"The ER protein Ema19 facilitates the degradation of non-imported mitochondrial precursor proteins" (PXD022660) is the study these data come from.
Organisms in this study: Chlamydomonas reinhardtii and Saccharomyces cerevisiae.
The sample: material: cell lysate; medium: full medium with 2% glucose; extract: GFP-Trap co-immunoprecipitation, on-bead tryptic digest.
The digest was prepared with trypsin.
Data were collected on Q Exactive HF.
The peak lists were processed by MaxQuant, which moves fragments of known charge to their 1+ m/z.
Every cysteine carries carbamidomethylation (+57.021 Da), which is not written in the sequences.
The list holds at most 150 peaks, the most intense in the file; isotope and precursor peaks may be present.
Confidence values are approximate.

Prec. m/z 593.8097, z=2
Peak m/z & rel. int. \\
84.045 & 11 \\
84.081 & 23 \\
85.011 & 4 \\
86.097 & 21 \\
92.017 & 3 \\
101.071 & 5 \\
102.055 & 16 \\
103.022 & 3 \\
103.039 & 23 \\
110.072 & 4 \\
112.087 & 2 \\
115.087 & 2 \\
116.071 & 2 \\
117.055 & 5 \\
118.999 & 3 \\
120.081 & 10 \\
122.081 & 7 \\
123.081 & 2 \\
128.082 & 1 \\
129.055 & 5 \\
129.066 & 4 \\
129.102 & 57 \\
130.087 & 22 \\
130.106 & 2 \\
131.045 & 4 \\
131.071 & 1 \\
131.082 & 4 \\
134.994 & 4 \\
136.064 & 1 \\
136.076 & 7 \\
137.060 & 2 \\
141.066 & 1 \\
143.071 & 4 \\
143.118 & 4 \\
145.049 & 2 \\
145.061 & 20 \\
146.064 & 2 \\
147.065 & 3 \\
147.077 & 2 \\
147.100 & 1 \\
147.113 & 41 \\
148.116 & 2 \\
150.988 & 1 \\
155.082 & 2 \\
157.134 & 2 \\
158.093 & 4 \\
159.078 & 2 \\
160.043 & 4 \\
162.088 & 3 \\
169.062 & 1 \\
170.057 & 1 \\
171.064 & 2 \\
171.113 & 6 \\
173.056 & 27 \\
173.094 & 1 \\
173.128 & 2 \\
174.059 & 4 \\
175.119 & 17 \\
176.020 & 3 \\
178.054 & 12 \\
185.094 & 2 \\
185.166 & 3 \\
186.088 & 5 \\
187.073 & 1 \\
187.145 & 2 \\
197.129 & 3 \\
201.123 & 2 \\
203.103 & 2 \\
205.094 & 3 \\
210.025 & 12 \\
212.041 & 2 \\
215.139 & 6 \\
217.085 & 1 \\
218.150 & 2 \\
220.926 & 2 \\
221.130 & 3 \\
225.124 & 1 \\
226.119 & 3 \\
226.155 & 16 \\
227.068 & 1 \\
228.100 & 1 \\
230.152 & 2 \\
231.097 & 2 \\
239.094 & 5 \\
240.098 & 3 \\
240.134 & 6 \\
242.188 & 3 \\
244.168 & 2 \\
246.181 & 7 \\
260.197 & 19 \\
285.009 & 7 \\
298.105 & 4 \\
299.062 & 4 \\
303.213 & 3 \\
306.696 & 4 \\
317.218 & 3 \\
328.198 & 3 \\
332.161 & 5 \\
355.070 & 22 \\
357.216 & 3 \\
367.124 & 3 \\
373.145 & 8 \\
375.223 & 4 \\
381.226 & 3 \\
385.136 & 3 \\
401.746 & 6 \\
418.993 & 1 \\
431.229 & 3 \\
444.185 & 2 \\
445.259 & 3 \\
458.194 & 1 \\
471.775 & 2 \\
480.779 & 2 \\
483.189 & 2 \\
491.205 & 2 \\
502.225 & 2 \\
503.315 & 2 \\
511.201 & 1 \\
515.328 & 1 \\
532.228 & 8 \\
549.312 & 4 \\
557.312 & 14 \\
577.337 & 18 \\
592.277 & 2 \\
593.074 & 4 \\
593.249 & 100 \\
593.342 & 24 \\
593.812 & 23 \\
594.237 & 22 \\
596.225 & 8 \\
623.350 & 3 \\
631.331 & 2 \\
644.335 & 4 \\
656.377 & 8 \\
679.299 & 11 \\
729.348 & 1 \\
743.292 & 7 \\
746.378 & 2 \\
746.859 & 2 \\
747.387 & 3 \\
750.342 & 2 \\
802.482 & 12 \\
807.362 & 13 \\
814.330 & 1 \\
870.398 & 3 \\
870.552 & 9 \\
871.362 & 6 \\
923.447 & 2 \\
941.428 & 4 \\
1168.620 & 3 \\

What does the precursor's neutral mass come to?
1185.605 Da = 2 × (m/z − 1.00728).

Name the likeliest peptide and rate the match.
(pyro)-QDASPKPYAVK
Certainty: very strong, 99%

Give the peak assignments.
- a1, 84.045
- immonium K-NH3, 84.081
- immonium Q, 101.071
- y1-H2O, 129.102
- y1-NH3, 130.087
- y1-H2O isotope, 130.106
- immonium Y, 136.076
- y1, 147.113
- y1 isotope, 148.116
- b2, 227.068
- y2, 246.181
- b3, 298.105
- y3, 317.218
- b4-H2O, 367.124
- b4, 385.136
- y7 2+, 401.746
- y8 2+, 445.259
- y9-H2O 2+, 471.775
- y9 2+, 480.779
- y5, 577.337
- precursor 2+, 593.812
- y7, 802.482
- b8, 870.398
- b9, 941.428

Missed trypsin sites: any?
None were missed.

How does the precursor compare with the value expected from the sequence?
m/z (calc) = 593.8088; error = +1.6 ppm.

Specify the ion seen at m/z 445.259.
m/z: 445.259 | Ion: y8 2+ | Description: the last 8 residues (SPKPYAVK), charge 2+

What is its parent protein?
Large ribosomal subunit protein eL8A (RPL8A, P17076, Saccharomyces cerevisiae), residues 123 to 133 (shared; other genes: 1).